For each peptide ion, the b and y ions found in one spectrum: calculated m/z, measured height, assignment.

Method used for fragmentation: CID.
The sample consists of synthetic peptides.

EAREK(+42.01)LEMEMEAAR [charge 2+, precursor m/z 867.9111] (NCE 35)
317.193 [100] y3; 357.188 [30] b3; 446.236 [30] y4; 486.231 [30] b4; 577.276 [180] y5; 579.777 [40] b9²⁺
656.336 [30] b5; 706.319 [50] y6; 745.337 [10] b12²⁺; 767.871 [70] y12²⁺; 769.420 [40] b6; 803.390 [999] y13²⁺
837.359 [280] y7; 898.463 [120] b7; 966.402 [140] y8; 1029.503 [50] b8; 1079.486 [120] y9; 1158.546 [200] b9
1249.592 [90] y10; 1289.586 [90] b10; 1378.634 [80] y11; 1418.629 [140] b11; 1489.666 [40] b12; 1560.703 [90] b13

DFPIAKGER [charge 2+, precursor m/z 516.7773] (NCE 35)
175.119 [30] y1; 263.103 [30] b2; 337.203 [10] y6²⁺; 360.155 [30] b3; 361.183 [70] y3; 385.730 [999] y7²⁺
459.264 [609] y8²⁺; 473.239 [20] b4; 489.278 [70] y4; 544.277 [30] b5; 560.315 [120] y5; 673.399 [60] y6
770.452 [170] y7; 858.436 [20] b8

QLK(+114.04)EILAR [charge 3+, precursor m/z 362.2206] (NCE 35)
175.119 [500] y1; 180.124 [260] y3²⁺; 236.666 [260] y4²⁺; 242.150 [90] b2; 246.156 [999] y2; 301.187 [20] y5²⁺
307.169 [110] b4²⁺; 359.240 [120] y3; 420.253 [210] b6²⁺; 422.256 [150] y6²⁺; 455.771 [10] b7²⁺; 472.324 [320] y4
478.798 [20] y7²⁺; 484.288 [20] b3; 601.367 [40] y5; 613.330 [40] b4; 726.414 [30] b5

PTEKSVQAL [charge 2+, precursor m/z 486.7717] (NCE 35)
199.108 [110] b2; 203.139 [260] y2; 321.676 [10] b6²⁺; 328.150 [110] b3; 331.198 [80] y3; 385.706 [210] b7²⁺
421.224 [999] b8²⁺; 430.266 [190] y4; 438.245 [30] y8²⁺; 456.245 [120] b4; 517.298 [20] y5; 543.277 [30] b5
642.346 [150] b6; 645.393 [110] y6; 770.404 [509] b7; 774.436 [380] y7; 841.441 [130] b8; 875.483 [200] y8

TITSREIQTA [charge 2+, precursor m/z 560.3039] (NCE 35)
191.103 [130] y2; 215.139 [90] b2; 316.187 [20] b3; 319.161 [80] y3; 359.198 [20] y6²⁺; 401.227 [20] b7²⁺
403.219 [10] b4; 432.245 [30] y4; 453.238 [270] y8²⁺; 465.256 [150] b8²⁺; 509.780 [30] y9²⁺; 515.780 [999] b9²⁺
688.362 [50] b6; 717.389 [60] y6; 801.446 [310] b7; 804.421 [60] y7; 905.469 [350] y8; 929.505 [509] b8

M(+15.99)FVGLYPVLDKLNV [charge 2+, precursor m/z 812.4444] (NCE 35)
295.111 [42] b2; 394.180 [85] b3; 473.308 [42] y4; 564.285 [64] b5; 588.335 [64] y5; 665.392 [42] y12²⁺
696.883 [999] b12²⁺; 701.419 [64] y6; 727.348 [234] b6; 753.905 [255] b13²⁺; 800.488 [42] y7; 897.540 [361] y8
923.470 [42] b8; 1036.554 [42] b9; 1060.604 [128] y9; 1151.581 [42] b10; 1230.709 [128] y11; 1329.778 [42] y12
1392.760 [21] b12

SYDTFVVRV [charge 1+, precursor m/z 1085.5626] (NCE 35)
619.393 [20] y5; 713.314 [30] b6; 720.440 [999] y6; 835.467 [50] y7; 968.484 [130] b8

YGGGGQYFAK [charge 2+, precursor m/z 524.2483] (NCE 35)
218.150 [90] y2; 221.092 [460] b2; 278.114 [100] b3; 335.135 [70] b4; 357.184 [20] y6²⁺; 365.218 [250] y3
385.695 [20] y7²⁺; 392.156 [20] b5; 414.206 [120] y8²⁺; 442.717 [120] y9²⁺; 528.282 [20] y4; 656.340 [60] y5
683.278 [70] b7; 713.362 [260] y6; 770.383 [250] y7; 827.405 [999] y8; 830.347 [100] b8; 884.426 [679] y9
901.384 [130] b9

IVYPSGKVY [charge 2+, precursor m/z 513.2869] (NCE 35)
182.081 [50] y1; 213.160 [340] b2; 281.150 [20] y2; 325.679 [30] y6²⁺; 376.223 [370] b3; 407.211 [999] y7²⁺
422.750 [30] b8²⁺; 466.266 [10] y4; 553.298 [40] y5; 650.351 [979] y6; 745.424 [30] b7; 813.414 [809] y7
844.493 [160] b8; 912.483 [10] y8

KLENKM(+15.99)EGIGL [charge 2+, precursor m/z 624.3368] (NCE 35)
189.123 [40] y2; 242.186 [100] b2; 302.207 [30] y3; 359.229 [50] y4; 371.229 [260] b3; 380.705 [20] b6²⁺
439.226 [20] y8²⁺; 445.226 [70] b7²⁺; 473.737 [80] b8²⁺; 485.272 [100] b4; 488.271 [30] y5; 503.747 [40] y9²⁺
530.279 [999] b9²⁺; 558.790 [360] b10²⁺; 560.289 [80] y10²⁺; 613.367 [160] b5; 635.307 [40] y6; 760.402 [70] b6
763.402 [100] y7; 877.445 [310] y8; 889.445 [270] b7; 946.466 [80] b8; 1006.487 [320] y9; 1059.550 [70] b9
1119.571 [290] y10

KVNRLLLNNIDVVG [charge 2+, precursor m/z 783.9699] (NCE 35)
342.214 [20] b3; 498.315 [20] b4; 533.330 [40] b9²⁺; 589.872 [110] b10²⁺; 611.399 [40] b5; 616.330 [10] y6
647.385 [390] b11²⁺; 670.388 [20] y12²⁺; 696.920 [939] b12²⁺; 719.922 [20] y13²⁺; 724.483 [140] b6; 730.373 [30] y7
746.454 [999] b13²⁺; 837.567 [110] b7; 843.457 [20] y8; 951.610 [70] b8; 1065.653 [30] b9; 1178.737 [50] b10
1293.764 [30] b11; 1392.832 [10] b12

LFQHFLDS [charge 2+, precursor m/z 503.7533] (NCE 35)
221.077 [200] y2; 261.160 [190] b2; 334.161 [30] y3; 337.176 [10] b5²⁺; 373.677 [50] y6²⁺; 389.218 [40] b3
393.719 [40] b6²⁺; 447.211 [70] y7²⁺; 451.232 [999] b7²⁺; 481.229 [200] y4; 526.277 [50] b4; 618.288 [50] y5
673.346 [60] b5; 746.347 [190] y6; 786.430 [500] b6; 893.415 [100] y7; 901.457 [180] b7

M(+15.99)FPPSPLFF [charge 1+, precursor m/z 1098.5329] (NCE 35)
523.292 [50] y4; 576.249 [50] b5; 707.376 [20] y6; 786.385 [90] b7; 804.429 [999] y7; 933.454 [190] b8
951.497 [20] y8

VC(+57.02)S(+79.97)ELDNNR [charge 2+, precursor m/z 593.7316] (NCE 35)
260.106 [100] b2; 289.162 [40] y2; 403.205 [120] y3; 427.105 [20] b3; 518.232 [230] y4; 544.197 [999] y8²⁺
556.147 [30] b4; 631.316 [140] y5; 669.231 [30] b5; 760.358 [60] y6; 784.258 [50] b6; 898.301 [20] b7
927.357 [200] y7; 1012.344 [10] b8